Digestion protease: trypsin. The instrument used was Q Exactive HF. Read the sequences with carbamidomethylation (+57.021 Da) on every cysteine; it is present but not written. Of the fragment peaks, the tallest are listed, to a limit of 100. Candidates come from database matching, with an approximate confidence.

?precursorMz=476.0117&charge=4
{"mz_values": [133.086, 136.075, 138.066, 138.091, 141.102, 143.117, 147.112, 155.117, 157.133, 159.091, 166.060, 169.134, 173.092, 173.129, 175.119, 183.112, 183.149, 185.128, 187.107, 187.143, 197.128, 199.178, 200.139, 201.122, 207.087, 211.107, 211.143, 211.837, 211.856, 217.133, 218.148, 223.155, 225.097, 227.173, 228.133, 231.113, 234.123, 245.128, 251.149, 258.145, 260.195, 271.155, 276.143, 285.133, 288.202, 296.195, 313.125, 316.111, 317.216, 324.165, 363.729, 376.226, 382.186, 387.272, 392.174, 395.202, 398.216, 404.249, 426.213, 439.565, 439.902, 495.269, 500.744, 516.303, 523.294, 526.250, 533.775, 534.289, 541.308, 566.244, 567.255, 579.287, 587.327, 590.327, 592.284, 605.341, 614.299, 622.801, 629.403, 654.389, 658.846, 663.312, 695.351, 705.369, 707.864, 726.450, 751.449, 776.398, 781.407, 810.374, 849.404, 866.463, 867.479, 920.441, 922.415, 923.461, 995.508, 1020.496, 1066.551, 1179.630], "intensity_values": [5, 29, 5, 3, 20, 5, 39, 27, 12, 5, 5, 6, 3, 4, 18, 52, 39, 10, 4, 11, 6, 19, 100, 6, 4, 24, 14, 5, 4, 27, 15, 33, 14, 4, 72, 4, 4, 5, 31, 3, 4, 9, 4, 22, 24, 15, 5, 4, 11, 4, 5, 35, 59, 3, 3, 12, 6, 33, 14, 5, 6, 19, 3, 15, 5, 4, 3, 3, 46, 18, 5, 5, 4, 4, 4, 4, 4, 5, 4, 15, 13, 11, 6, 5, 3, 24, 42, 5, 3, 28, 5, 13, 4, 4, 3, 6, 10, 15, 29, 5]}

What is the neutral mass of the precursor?
A neutral mass of 1900.018 Da follows from (m/z − 1.00728) × 4.

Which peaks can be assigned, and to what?
y1	147.112
int IA-28	157.133
int IP-28	183.149
int IA	185.128
int SV	187.107
a2	200.139
y2-17	201.122
int HS-18	207.087
b2-17	211.107
int IP	211.143
int PF-28	217.133
y2	218.148
int HS	225.097
b2	228.133
int PF	245.128
y7(3+)	251.149
int SVA	258.145
y5(2+)	271.155
int FH	285.133
int AED	316.111
y3	317.216
int HSV	324.165
y7(2+)	376.226
int PFH	382.186
int HSVA	395.202
int FHI	398.216
y4	404.249
y12(3+)	439.565
y12(3+) M+1	439.902
int IPFH	495.269
y5-18	523.294
y10(2+)	533.775
y5	541.308
y11(2+)	590.327
int PLHSVA	605.341
y6	654.389
y12(2+)	658.846
b6-17	705.369
y7	751.449
y8	866.463
y9	995.508
y10	1066.551
y11	1179.630

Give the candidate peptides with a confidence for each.
INIPFHIAEDPLHSVAK, almost certain, 99%